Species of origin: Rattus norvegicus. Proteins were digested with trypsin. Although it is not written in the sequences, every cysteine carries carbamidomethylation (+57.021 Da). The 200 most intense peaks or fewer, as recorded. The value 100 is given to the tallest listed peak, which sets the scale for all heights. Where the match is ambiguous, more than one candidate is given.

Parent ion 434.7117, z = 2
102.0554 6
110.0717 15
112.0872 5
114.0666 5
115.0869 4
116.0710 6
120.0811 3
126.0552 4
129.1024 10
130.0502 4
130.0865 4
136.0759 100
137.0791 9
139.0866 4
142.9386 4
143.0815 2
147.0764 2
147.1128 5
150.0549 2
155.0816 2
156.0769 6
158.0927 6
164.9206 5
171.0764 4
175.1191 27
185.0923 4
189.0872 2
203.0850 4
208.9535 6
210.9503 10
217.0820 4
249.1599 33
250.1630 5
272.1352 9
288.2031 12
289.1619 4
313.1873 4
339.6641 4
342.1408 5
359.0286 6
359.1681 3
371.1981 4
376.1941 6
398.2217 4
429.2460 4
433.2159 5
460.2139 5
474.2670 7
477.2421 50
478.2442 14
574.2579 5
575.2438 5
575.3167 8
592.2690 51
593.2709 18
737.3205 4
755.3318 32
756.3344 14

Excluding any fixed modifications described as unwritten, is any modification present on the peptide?
None to report.

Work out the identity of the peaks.
imm(R-17) = 112.0872, imm(Y) = 136.0759, imm(Y) isotope = 137.0791, y1-17 = 158.0927, int TS-18 = 171.0764, y1 = 175.1191, int TS = 189.0872, int DT = 217.0820, a2 = 249.1599, a2 isotope = 250.1630, y2-17 = 272.1352, y2 = 289.1619, y3-17 = 359.1681, y3 = 376.1941, y4-17 = 460.2139, y4 = 477.2421, y4 isotope = 478.2442, y5-18 = 574.2579, y5-17 = 575.2438, y5 = 592.2690, y5 isotope = 593.2709, y6-18 = 737.3205, y6 = 755.3318, y6 isotope = 756.3344

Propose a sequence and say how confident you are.
IYDTSNR
Match confidence: firm, 99%

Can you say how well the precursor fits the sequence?
Referenced to the computed m/z of 434.7116, the error is +0.2 ppm.

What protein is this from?
RCG64263 (rCG_64263, A6KN01), residues 69 to 75; it is shared, with other genes numbering 1.